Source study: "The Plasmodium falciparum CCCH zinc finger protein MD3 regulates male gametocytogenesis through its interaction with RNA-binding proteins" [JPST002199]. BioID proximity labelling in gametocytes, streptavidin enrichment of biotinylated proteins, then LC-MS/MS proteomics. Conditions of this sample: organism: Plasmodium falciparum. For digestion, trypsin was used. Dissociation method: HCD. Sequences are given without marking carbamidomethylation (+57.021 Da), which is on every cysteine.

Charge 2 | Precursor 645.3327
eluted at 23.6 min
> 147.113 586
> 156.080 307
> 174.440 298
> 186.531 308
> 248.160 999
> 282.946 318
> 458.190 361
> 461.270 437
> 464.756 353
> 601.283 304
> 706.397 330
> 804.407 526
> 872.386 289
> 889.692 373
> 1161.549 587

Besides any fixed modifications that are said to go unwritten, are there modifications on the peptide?
Nope.

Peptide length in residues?
A total of 11 residues.

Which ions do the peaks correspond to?
* 147.113 = y1
* 248.160 = y2
* 458.190 = internal-DIDN
* 461.270 = y4
* 601.283 = b5
* 804.407 = y7
* 1161.549 = y10

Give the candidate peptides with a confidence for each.
KDEIDIDNVTK - 99%

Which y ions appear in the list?
y1, y2, y4, y7 and y10.